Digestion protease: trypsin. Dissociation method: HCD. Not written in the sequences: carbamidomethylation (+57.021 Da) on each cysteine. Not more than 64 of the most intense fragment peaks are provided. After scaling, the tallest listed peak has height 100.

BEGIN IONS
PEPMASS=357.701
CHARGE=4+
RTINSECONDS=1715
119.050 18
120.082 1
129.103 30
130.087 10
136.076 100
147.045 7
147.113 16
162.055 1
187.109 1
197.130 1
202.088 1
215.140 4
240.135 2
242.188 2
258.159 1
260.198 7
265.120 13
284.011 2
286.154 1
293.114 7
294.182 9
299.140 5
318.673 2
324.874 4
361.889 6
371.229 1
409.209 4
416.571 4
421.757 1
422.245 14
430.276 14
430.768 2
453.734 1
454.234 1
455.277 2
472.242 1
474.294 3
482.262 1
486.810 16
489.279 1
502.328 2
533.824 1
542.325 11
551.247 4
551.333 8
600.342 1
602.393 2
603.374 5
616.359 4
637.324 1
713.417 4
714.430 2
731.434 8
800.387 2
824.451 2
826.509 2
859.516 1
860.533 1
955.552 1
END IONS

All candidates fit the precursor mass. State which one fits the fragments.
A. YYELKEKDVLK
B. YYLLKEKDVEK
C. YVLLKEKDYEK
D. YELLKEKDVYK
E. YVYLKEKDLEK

A, which is YYELKEKDVLK. Totals of matched b and y ions: 9 for A, 3 for B, 2 for C, 3 for D and 2 for E.

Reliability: 0.99
What each peak is:
y1-H2O	129.103
y1-NH3	130.087
immonium Y	136.076
y1	147.113
y2-H2O	242.188
y2	260.198
internal-YE-CO	265.120
internal-YE	293.114
a2	299.140
y8^3	324.874
internal-ELK	371.229
y7-NH3^2	421.757
y10^3	422.245
internal-EKDV	472.242
y4	474.294
y8^2	486.810
y9-H2O^2	542.325
b4-H2O	551.247
y9^2	551.333
y5	602.393
y6-H2O	713.417
y6	731.434